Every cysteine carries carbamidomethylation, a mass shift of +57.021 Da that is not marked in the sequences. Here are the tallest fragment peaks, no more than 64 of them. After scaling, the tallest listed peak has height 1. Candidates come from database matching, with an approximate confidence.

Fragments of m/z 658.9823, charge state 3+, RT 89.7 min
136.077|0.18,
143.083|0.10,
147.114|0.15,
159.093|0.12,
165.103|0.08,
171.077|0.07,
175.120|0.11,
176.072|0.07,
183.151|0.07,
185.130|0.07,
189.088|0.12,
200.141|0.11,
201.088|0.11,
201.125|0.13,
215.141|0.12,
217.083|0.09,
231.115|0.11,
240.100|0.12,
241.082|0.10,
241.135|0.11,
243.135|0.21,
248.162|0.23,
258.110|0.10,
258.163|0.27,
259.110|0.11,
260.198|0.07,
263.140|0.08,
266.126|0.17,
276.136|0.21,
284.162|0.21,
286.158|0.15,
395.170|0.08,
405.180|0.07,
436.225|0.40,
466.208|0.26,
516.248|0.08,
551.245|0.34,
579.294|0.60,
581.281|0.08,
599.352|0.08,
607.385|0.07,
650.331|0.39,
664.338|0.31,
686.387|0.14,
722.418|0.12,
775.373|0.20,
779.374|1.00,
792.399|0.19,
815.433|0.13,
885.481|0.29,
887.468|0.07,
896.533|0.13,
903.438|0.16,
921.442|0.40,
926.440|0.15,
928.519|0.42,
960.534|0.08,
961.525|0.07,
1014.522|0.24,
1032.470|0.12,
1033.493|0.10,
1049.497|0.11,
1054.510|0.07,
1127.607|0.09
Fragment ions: y1 = 147.114; int AI = 185.130; int EA = 201.088; int QE-H2O = 240.100; y2 = 248.162; int QE = 258.110; b2 = 266.126; int FQ = 276.136; b3 = 395.170; int EFQ = 405.180; y4 = 436.225; b4 = 466.208; y9-H2O^2+ = 516.248; b5 = 579.294; b6 = 650.331; y6 = 664.338; y7-NH3 = 775.373; b7 = 779.374; y7 = 792.399; y8-H2O = 903.438; y8 = 921.442; b8 = 926.440; y9-NH3 = 1032.470; y9 = 1049.497; b9 = 1054.510
First choice: HQEAIAEFQEQLDGMTK (very high)
Formula: C84H131N23O30S
Monoisotopic mass: 1973.9153 Da
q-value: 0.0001
Observed mass: 1973.925 Da

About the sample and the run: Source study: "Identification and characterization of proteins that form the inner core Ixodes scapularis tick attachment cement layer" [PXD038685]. Species listed for the study: Ixodes scapularis and Oryctolagus cuniculus. The sample: extract: urea protein extract, trypsin digest. Enzyme used for proteolysis: trypsin. Mass spectrometer: Q Exactive HF.